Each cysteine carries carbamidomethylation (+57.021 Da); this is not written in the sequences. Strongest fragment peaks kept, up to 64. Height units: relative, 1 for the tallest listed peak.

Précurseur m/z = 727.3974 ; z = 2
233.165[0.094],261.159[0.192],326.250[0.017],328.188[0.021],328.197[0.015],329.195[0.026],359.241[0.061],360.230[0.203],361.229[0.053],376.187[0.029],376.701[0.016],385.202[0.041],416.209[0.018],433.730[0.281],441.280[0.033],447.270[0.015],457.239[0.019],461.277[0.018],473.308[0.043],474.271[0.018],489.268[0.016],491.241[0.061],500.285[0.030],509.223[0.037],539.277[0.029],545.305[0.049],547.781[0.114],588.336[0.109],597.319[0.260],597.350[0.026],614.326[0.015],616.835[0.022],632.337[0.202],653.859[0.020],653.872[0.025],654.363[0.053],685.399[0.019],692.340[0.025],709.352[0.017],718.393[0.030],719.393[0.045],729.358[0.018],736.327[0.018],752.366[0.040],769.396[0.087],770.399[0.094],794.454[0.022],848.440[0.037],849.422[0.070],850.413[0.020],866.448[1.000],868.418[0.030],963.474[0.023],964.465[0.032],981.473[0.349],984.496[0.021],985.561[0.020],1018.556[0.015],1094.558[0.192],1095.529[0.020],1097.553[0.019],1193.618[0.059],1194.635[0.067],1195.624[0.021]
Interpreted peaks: a2 at 233.165; b2 at 261.159; int. VLD at 328.188; y3 at 359.241; b3 at 360.230; y7++ at 385.202; y8++ at 433.730; y4-NH3 at 457.239; b4 at 473.308; y4 at 474.271; y9++ at 491.241; b10-H2O++ at 539.277; y5 at 545.305; y10++ at 547.781; b5 at 588.336; y11++ at 597.319; y6-H2O at 614.326; y6 at 632.337; y12++ at 653.859; b6 at 685.399; parent-H2O++ at 718.393; y7-NH3 at 752.366; y7 at 769.396; y8-H2O at 848.440; y8-NH3 at 849.422; y8 at 866.448; y9-H2O at 963.474; y9-NH3 at 964.465; y9 at 981.473; y10 at 1094.558; b10 at 1095.529; y11 at 1193.618
First choice: FLVLDPHSADLAR, secure
Modified residues: none | Molecular formula: C66H104N18O19 | Calculated monoisotopic mass: 1452.7725 Da | Precursor mass error: +5.3 ppm | Cleavages seen: 10 of 12 | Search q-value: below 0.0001 | Order taken from the database: L11-R13

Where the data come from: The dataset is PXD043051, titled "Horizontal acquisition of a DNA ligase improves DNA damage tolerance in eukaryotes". The sample material stems from Adineta vaga. Recorded for this sample: material: whole animal soluble protein extract. Digested with trypsin. Which instrument? timsTOF Pro.